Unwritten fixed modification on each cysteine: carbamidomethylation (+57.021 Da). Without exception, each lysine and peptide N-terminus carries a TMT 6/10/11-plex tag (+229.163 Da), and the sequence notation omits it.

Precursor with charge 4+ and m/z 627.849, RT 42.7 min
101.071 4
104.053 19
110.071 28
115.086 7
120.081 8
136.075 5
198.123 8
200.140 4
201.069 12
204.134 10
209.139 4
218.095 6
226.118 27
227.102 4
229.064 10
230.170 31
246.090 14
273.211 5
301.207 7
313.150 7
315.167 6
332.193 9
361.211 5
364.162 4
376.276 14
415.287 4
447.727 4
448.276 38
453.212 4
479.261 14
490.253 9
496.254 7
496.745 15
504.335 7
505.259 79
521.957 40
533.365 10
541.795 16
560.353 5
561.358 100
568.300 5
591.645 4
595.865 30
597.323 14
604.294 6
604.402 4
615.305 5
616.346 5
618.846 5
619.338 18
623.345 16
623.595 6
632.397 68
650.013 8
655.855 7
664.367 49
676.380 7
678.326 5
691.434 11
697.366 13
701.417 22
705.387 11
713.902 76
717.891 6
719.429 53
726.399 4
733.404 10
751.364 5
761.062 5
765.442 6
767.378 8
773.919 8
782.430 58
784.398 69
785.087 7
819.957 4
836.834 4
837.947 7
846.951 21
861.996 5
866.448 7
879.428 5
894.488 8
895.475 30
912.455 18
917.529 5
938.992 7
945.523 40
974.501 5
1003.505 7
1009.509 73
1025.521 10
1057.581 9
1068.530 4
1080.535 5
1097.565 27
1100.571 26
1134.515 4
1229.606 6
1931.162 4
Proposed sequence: AFLASPEHVNRPINGN(deam)GKQ (85%); else anything else (15%)
PTMs: deamidation on N16
Chemical formula: C105[13C]8H180N30[15N]2O32
Calculated mass: 2507.3651 Da
Backbone bonds with an ion: 14 of 18
Protein match: glutathione transferase (GSTP1, A0ABI7Z468)
Organism: Felis catus
Order not fixed by the main ion series: N10-R11, P12-N14, K18-Q19
Ions assigned: 101.071 (imm Q), 110.071 (imm H), 120.081 (imm F), 227.102 (int PE), 230.170 (whole tag), 273.211 (a1), 301.207 (b1), 364.162 (int PEH), 415.287 (int GK), 448.276 (b2), 504.335 (y2), 521.957 (y12³⁺), 533.365 (a3), 541.795 (b8²⁺), 561.358 (b3), 597.323 (y14³⁺), 604.402 (a4), 623.345 (prec-H2O⁴⁺), 623.595 (prec-NH3⁴⁺), 632.397 (b4), 650.013 (b16³⁺), 655.855 (y10-NH3²⁺), 664.367 (y10²⁺), 676.380 (y4), 691.434 (a5), 701.417 (b5-H2O), 705.387 (y11-NH3²⁺), 713.902 (y11²⁺), 717.891 (b11-NH3²⁺), 719.429 (b5), 726.399 (b11²⁺), 733.404 (y5), 773.919 (y12-NH3²⁺), 782.430 (y12²⁺), 837.947 (y13-H2O²⁺), 846.951 (y13²⁺), 895.475 (y14²⁺), 917.529 (a7), 938.992 (y15²⁺), 945.523 (b7), 1057.581 (y8)

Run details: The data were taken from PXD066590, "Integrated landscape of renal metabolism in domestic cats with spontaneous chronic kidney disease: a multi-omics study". The sample was taken from Felis catus. Sample details: material: kidney medulla. Protease for the digest: trypsin. Spectra from Orbitrap Fusion Lumos.